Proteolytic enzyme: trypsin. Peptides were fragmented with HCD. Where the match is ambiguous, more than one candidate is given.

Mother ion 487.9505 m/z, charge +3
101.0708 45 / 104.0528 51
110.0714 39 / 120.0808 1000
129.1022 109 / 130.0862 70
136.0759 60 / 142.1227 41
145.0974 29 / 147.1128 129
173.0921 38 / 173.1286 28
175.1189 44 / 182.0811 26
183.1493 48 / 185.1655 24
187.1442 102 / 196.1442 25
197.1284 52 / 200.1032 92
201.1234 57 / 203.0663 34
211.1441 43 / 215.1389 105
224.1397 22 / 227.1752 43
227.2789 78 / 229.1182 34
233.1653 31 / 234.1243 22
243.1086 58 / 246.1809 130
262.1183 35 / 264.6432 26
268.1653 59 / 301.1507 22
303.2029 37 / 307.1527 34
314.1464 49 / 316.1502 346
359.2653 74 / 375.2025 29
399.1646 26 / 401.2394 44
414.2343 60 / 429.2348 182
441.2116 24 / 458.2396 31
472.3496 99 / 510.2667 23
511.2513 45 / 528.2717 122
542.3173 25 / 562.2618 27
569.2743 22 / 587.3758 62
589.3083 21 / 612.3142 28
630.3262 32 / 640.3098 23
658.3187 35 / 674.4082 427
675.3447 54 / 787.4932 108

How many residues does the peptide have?
13 amino acid residues.

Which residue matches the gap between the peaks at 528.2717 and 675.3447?
The interval measures 147.0730 and matches phenylalanine (F), residue mass 147.0684.

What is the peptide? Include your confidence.
1. LTAQNFISDLLVK | 0.99

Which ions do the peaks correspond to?
imm. Q 101.0708; imm. F 120.0808; y1-H2O 129.1022; y1-NH3 130.0862; int(TA-CO) 145.0974; y1 147.1128; int(TA) 173.0921; int(IS-CO) 173.1286; a2 187.1442; b2-H2O 197.1284; int(AQ) 200.1032; int(IS) 201.1234; int(SD) 203.0663; b2 215.1389; int(LL) 227.1752; int(DL) 229.1182; int(NF-CO) 234.1243; int(QN) 243.1086; y2 246.1809; int(NF) 262.1183; b3-H2O 268.1653; int(TAQ) 301.1507; int(AQN) 314.1464; int(ISD) 316.1502; y3 359.2653; int(NFI) 375.2025; b4 414.2343; int(ISDL) 429.2348; y4 472.3496; b5-H2O 510.2667; b5-NH3 511.2513; b5 528.2717; y5 587.3758; b6-NH3 658.3187; y6 674.4082; b6 675.3447; y7 787.4932